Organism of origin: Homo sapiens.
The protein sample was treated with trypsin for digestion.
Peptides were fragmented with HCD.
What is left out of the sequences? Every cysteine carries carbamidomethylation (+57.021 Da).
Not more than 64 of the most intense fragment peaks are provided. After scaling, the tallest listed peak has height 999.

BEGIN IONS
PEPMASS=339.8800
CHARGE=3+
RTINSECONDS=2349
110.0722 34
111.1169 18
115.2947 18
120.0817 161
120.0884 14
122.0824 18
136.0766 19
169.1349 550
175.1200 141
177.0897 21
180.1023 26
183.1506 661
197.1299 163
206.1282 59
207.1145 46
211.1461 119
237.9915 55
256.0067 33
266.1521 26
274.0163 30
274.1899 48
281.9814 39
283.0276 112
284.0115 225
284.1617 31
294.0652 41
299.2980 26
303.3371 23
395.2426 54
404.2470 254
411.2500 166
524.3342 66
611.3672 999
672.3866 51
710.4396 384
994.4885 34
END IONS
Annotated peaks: 611.3672 y5 | 183.1506 a2 | 169.1349 internal-PV-CO | 710.4396 y6 | 404.2470 y7^2 | 411.2500 y3 | 197.1299 internal-PV | 175.1200 y1 | 211.1461 b2 | 524.3342 y4 | 206.1282 y3^2 | 395.2426 y7-H2O^2 | 274.1899 y2 | 110.0722 immonium H | 284.1617 internal-PVS | 266.1521 internal-PVS-H2O
What it could be: {"PLPVSLHVR": "99%"}
PTMs: none
Calculated mass: 1016.6131 Da
Precursor mass error: +5.0 ppm
Backbone bonds with an ion: 7 of 8
Protein match: Sphingomyelin phosphodiesterase 4 (SMPD4, Q9NXE4)
Residues: 209-217
Neutral mass: 1016.618 Da